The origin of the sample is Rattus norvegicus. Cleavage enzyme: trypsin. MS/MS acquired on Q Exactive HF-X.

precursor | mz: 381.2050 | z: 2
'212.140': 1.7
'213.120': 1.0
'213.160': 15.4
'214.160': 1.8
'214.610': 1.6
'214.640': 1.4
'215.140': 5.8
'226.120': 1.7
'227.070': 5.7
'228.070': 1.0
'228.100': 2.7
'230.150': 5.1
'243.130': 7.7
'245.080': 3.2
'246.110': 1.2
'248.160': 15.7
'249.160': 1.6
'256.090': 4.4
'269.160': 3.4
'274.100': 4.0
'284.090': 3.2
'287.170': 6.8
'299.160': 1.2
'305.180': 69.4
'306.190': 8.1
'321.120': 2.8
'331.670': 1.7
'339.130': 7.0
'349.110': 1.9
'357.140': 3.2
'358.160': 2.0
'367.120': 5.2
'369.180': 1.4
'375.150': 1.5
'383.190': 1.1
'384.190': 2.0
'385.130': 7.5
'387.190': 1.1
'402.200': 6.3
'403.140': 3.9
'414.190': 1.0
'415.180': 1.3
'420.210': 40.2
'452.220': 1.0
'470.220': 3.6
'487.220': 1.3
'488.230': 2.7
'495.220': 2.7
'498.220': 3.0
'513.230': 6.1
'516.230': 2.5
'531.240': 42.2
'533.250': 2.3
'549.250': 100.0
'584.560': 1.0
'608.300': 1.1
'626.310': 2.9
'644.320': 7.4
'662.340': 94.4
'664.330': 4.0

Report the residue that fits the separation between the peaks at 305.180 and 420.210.
Measured gap 115.030 versus residue mass 115.027: a match to aspartate (D).

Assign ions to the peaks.
y2 at 248.160, y3 at 305.180, y4 at 420.210, y5 at 549.250, y6 at 662.340, y6++ at 331.670, b2 at 213.160, y2-H2O at 230.150, y3-H2O at 287.170, y4-H2O at 402.200, y5-H2O at 531.240, y6-H2O at 644.320, int(LED) at 358.160, int(LEDG) at 415.180

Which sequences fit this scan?
#1 VLEDGTK - 99%